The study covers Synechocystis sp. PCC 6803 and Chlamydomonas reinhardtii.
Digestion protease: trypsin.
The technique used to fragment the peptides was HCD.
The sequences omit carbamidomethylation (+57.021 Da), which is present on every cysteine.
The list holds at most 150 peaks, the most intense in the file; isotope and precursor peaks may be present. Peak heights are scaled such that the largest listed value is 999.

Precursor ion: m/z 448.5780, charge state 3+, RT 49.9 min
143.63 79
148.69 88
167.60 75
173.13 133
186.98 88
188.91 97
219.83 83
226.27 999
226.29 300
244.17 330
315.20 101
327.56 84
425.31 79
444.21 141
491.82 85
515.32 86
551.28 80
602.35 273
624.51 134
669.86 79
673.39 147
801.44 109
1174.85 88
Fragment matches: 244.17 is y2 | 315.20 is y3 | 515.32 is y5 | 602.35 is y6 | 673.39 is y7 | 801.44 is y9 | 444.21 is b5 | 173.13 is a2
Rank 1: VTGGEVGAASSLAPK
ID confidence: 99%
Modifications: none; Formula: C57H98N16O21; Calculated mass: 1342.7092 Da; Precursor error: +2.2 ppm; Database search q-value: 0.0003; Protein: Uncharacterized protein (CHLRE_12g528750v5, A8J597); Location: 17-31; Taxon: Chlamydomonas reinhardtii; Residues the ladder does not order: V1-E5, G7-A8, S11-L12, P14-K15